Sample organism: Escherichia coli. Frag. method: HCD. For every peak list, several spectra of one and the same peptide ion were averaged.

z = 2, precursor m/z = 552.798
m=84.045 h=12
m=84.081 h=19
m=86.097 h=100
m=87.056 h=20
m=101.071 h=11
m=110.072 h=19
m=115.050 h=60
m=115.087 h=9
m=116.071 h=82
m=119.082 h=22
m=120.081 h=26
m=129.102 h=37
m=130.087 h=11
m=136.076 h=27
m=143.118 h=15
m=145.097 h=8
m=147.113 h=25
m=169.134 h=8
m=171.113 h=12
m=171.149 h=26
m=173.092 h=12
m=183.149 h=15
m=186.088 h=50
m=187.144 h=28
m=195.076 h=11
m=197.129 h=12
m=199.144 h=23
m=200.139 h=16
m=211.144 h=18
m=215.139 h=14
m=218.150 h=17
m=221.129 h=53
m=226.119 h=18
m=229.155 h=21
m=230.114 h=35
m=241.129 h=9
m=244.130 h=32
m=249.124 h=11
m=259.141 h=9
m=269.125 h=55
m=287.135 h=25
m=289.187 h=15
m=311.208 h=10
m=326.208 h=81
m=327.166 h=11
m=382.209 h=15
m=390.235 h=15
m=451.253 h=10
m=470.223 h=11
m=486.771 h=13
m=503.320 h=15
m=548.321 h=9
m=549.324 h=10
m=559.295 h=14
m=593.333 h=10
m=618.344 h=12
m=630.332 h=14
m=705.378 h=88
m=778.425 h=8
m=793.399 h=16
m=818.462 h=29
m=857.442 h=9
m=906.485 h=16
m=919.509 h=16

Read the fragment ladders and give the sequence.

The uncharged mass of the precursor at m/z 552.798 (2+) is 1103.581 Da.

For the y series, read from the C-terminus and start from water plus a proton (19.018):
y1 147.113: +128.095 = K
y2 218.150: +71.037 = A
y3 289.187: +71.037 = A
y4 390.235: +101.048 = T
y5 503.320: +113.085 = L/I
y6 618.344: +115.024 = D
y7 705.378: +87.034 = S
y8 818.462: +113.084 = L/I
y9 919.509: +101.047 = T
What remains between the final y ion and the whole peptide (MH+)? 185.08 = a gap (could be A + N, or G + Q, in either order)

b ladder (N-terminus first), start = proton (1.007):
b ion 115.050: +114.043 = maybe N, or G + G
b ion 186.088: +71.038 = A
b ion 287.135: +101.047 = T

Result: <gap 114.043>ATLSDLTAAK, incomplete where a mass is shown. L stands for leucine or isoleucine, which have the same mass.

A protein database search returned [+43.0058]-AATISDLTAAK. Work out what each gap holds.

The gap of 114.043 is [+43.0058]-A, calculated 114.043.
Whole peptide: calculated 1103.582 Da, measured 1103.581.

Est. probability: 99%
Identified fragments:
y1	147.113
y2	218.150
y3	289.187
y4	390.235
y5	503.320
y6	618.344
y7	705.378
y8	818.462
y9	919.509
b1	115.050
b2	186.088
b3	287.135
y1-H2O	129.102
y1-NH3	130.087
y2-H2O	200.139
y9-H2O++	451.253
y10-H2O++	486.771
b3-H2O	269.125
b4-H2O	382.209
a1	87.056
a3	259.141
AT-CO internal	145.097
AT internal	173.092
TI-CO internal	187.144
TI-H2O internal	197.129
TI internal	215.139
TAA-H2O internal	226.119
TAA internal	244.130
imm K-NH3	84.081
imm L/I	86.097